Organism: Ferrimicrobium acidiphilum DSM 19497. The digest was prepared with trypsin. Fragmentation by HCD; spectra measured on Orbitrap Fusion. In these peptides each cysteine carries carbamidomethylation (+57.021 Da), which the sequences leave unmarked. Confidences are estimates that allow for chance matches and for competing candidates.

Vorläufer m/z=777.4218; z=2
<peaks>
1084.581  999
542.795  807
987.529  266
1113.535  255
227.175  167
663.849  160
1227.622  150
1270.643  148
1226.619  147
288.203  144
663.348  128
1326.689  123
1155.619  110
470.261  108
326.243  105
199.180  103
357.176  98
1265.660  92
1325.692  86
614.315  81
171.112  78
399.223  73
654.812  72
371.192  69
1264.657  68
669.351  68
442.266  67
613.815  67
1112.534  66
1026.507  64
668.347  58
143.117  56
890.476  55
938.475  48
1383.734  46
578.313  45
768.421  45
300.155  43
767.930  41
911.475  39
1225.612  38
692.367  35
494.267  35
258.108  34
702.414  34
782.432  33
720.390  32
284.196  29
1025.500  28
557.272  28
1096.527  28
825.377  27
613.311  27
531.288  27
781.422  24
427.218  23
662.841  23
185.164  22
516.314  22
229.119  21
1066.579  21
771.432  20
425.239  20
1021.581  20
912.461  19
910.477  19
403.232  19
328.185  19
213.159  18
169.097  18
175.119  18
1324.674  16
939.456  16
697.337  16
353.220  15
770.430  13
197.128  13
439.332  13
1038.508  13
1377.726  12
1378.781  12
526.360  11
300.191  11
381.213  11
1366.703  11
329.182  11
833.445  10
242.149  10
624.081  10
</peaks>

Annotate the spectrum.
516.314 is y4, 702.414 is y6 +SV, 890.476 is y8 +GM, 987.529 is y9 +P, 494.267 is y9²⁺, 1084.581 is y10 +P, 542.795 is y10²⁺, 1155.619 is y11 +A, 578.313 is y11²⁺, 1270.643 is y12 +D, 1383.734 is y13 +L, 692.367 is y13²⁺, 171.112 is b2 +AV, 284.196 is b3 +L, 399.223 is b4 +D, 470.261 is b5 +A, 939.456 is b10, 1066.579 is y10-H2O, 1366.703 is y13-NH3, 381.213 is b4-H2O, 143.117 is a2, 442.266 is a5, 768.421 is prec-H2O²⁺, 169.097 is internal AP, 185.164 is internal VL-CO, 213.159 is internal VL, 229.119 is internal LD, 242.149 is internal QI, 300.155 is internal LDA, 328.185 is internal VLD

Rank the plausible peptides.
AVLDAPPGMSVQQIK (confidence 99%)